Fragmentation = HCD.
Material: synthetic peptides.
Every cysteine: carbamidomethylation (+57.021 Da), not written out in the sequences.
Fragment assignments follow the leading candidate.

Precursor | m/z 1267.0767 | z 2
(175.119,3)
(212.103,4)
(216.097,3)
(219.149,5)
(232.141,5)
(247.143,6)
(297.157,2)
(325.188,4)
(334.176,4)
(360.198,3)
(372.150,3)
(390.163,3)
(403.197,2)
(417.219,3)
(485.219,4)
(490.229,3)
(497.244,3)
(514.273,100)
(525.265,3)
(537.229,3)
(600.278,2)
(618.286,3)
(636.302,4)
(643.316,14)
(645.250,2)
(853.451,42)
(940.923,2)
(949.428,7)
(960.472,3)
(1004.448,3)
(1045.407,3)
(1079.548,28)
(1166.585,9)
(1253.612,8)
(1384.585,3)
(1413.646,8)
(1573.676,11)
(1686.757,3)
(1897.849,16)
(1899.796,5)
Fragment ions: y1 (175.119) | y2 (232.141) | y4 (360.198) | y5 (417.219) | y6 (514.273) | y7 (643.316) | y9 (853.451) | y11 (1079.548) | y12 (1166.585) | y13 (1253.612) | y14 (1413.646) | y15 (1573.676) | y16 (1686.757) | y18 (1897.849) | y18²⁺ (949.428) | b2 (247.143) | b3 (334.176) | b6 (636.302) | b9 (960.472) | y6-NH3 (497.244) | y18-NH3²⁺ (940.923) | y19-H2O²⁺ (1004.448) | b4-H2O (403.197) | b5-H2O (490.229) | b6-H2O (618.286) | a2 (219.149) | internal PN (212.103) | internal SQ (216.097) | internal PNL (325.188) | internal SSSQ (390.163) | internal PNLC (485.219) | internal PNLCC (645.250)
Putative peptide: VFSSSQPNLCCSSPEPLEPGGAGR
Probability correct: 0.99
Close rivals: n/a
Share of listed intensity explained: 93%
Bond coverage: 16 of 23